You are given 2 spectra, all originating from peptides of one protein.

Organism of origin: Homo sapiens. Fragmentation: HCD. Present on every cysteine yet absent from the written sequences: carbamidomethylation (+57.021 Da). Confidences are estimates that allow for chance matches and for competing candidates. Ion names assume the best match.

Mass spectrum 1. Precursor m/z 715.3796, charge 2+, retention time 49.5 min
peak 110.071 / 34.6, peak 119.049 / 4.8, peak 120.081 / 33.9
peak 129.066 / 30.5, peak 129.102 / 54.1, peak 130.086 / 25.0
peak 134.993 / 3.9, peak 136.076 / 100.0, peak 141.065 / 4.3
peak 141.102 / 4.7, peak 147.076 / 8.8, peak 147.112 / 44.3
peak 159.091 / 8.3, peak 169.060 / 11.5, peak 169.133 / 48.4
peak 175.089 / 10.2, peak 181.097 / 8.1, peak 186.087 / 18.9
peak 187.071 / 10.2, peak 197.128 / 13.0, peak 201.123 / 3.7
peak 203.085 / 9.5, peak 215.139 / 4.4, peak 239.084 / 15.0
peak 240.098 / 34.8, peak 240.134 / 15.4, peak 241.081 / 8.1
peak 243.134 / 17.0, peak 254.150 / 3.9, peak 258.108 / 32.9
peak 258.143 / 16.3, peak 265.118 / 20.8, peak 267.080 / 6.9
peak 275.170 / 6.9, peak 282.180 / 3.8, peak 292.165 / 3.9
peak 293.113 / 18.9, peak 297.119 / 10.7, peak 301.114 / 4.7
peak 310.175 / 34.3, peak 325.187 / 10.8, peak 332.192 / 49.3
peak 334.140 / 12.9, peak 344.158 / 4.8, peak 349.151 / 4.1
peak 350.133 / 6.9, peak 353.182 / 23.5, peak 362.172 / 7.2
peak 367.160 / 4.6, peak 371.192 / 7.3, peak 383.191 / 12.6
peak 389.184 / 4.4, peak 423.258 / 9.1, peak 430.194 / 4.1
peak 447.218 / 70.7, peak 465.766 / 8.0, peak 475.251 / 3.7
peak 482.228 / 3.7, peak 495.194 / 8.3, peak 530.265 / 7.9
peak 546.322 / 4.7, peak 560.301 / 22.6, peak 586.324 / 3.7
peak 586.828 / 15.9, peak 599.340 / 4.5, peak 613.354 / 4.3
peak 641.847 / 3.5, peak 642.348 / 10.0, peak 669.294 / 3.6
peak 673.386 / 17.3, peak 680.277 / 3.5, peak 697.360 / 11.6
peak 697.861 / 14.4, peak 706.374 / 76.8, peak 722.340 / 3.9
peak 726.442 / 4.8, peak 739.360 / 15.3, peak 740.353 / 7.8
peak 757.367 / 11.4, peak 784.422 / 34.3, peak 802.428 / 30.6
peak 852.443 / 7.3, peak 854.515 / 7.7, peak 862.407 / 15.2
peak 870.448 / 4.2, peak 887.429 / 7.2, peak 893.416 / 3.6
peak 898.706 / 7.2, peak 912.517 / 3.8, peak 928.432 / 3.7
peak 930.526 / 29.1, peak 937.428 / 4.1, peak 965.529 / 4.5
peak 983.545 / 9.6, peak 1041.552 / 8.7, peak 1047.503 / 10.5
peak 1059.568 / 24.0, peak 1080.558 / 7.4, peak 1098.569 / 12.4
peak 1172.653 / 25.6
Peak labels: 706.374 is precursor-18(2+), 447.218 is y4, 129.102 is y1-18, 332.192 is y3, 147.112 is y1, 240.098 is b2-18, 784.422 is y7-18, 258.108 is b2, 802.428 is y7, 930.526 is y8, 1172.653 is y10, 130.086 is y1-17, 1059.568 is y9, 353.182 is b3-18, 560.301 is y5, 186.087 is int GQ, 673.386 is y6, 243.134 is int LE, 258.143 is y2-17, 586.828 is y10(2+), 739.360 is b6-18, 1098.569 is b9, 757.367 is b6, 642.348 is y11-17(2+), 983.545 is b8, 1041.552 is y9-18, 241.081 is b2-17, 465.766 is y8(2+), 1080.558 is b9-18, 371.192 is b3, 852.443 is b7-18, 275.170 is y2, 301.114 is int N[Deamidated]GQ, 965.529 is b8-18, 215.139 is int LE-28, 870.448 is b7, 430.194 is y4-17, 912.517 is y8-18, 482.228 is b4-18, 641.847 is y11-18(2+)
Call: EQLEKELLN[Deamidated]GQK (very high, 99%)

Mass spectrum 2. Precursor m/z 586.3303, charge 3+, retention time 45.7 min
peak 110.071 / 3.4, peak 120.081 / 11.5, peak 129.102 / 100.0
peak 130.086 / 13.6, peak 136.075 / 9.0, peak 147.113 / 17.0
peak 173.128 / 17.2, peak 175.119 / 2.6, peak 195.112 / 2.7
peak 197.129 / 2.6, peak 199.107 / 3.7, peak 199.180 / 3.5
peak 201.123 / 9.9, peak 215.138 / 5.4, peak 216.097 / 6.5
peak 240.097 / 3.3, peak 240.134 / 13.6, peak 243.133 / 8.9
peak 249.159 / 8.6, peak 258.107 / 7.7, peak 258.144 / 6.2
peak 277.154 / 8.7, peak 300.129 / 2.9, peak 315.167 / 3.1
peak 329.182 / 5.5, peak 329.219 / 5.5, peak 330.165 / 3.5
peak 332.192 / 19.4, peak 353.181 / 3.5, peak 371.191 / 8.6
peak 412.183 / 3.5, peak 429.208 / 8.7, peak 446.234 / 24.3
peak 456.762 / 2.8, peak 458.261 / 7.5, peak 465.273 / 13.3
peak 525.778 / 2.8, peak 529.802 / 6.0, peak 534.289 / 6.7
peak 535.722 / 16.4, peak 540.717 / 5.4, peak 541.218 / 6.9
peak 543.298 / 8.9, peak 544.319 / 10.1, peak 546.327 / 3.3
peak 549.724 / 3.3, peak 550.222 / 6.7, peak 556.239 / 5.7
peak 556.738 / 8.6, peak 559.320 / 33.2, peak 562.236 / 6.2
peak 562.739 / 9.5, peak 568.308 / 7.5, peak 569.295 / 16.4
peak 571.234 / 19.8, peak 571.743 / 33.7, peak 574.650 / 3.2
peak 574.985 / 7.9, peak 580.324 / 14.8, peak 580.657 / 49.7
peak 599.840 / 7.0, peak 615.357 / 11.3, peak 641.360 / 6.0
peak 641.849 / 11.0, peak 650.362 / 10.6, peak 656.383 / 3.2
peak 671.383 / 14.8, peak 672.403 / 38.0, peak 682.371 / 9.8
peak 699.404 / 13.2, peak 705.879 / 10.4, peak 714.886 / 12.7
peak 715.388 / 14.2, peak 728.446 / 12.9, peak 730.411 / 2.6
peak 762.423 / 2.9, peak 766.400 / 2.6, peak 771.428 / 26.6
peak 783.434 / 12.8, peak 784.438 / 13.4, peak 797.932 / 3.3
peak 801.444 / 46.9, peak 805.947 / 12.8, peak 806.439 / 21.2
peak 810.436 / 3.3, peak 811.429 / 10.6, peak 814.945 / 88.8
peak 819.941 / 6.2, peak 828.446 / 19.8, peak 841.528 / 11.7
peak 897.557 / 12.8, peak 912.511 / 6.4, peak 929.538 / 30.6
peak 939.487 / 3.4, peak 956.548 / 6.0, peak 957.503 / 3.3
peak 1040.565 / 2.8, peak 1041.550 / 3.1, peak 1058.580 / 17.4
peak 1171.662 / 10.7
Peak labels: 129.102 is y1-18, 814.945 is y14(2+), 580.657 is precursor-17(3+), 801.444 is y7, 672.403 is y6, 559.320 is y5, 929.538 is y8, 771.428 is y13(2+), 446.234 is y4, 806.439 is y14-17(2+), 828.446 is b7, 332.192 is y3, 1058.580 is y9, 173.128 is int SI-28, 147.113 is y1, 569.295 is b5-17, 580.324 is precursor-18(3+), 715.388 is y12(2+)+i, 130.086 is y1-17, 465.273 is y8(2+), 699.404 is b6, 805.947 is b14(2+), 783.434 is y7-18, 714.886 is y12(2+), 641.849 is y11-17(2+), 1171.662 is y10, 811.429 is b7-17, 650.362 is y11(2+), 705.879 is y12-18(2+), 201.123 is int SI, 682.371 is b6-17, 243.133 is int IE, 543.298 is b9(2+), 429.208 is y4-17, 371.191 is int IEQ, 258.107 is int EQ, 568.308 is b5-18, 458.261 is b4, 599.840 is b10(2+), 534.289 is b9-18(2+), 912.511 is y8-17, 258.144 is y2-17, 641.360 is y11-18(2+), 956.548 is b8, 529.802 is y9(2+), 329.219 is b3, 215.138 is int IE-28, 199.107 is b2-17, 330.165 is int SIE, 353.181 is int IEQ-18, 240.097 is int EQ-18, 810.436 is b7-18, 656.383 is b11(2+), 1041.550 is y9-17, 315.167 is y3-17, 300.129 is int NGQ, 762.423 is y13-18(2+), 456.762 is y8-17(2+), 1040.565 is y9-18
Call: KSIEQLEKELLNGQK (very high, 99%)

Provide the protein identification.
Glycerol-3-phosphate dehydrogenase [NAD(+)], cytoplasmic (GPD1, P21695).

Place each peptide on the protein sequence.
KSIEQLEKELLNGQK (282-296), EQLEKELLNGQK (285-296).

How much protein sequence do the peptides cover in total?
Sequence coverage is 4% (15 of 349 residues).